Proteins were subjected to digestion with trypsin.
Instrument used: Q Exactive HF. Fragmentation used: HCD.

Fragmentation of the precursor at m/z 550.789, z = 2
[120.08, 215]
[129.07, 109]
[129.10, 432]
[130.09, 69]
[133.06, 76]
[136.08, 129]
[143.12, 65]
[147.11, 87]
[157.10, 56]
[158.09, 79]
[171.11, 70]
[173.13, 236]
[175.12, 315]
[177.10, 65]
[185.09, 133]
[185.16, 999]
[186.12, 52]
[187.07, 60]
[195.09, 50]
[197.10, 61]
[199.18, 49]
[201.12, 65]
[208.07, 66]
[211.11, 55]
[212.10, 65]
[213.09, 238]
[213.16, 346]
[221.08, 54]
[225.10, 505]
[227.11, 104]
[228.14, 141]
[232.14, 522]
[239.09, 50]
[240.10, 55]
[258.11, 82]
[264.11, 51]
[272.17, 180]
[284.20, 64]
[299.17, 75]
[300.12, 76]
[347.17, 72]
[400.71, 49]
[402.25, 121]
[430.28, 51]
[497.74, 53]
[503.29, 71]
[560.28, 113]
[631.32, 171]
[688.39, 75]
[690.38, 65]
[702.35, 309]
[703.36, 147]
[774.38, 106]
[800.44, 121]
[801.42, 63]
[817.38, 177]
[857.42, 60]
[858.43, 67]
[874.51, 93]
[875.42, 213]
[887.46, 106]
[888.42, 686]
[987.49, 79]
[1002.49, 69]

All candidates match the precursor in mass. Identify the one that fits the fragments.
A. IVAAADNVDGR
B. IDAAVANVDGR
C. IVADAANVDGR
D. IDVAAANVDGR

Chosen: C (IVADAANVDGR). The b and y ion matches total 9 for A, 7 for B, 11 for C and 7 for D.

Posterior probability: 99%
Peak identities:
y1 175.12
y2 232.14
y3 347.17
y5 560.28
y6 631.32
y7 702.35
y8 817.38
y9 888.42
y10 987.49
b2 213.16
b3 284.20
y1-17 158.09
a2 185.16
internal VA-28 143.12
internal VA 171.11
internal AD 187.07
internal ADA 258.11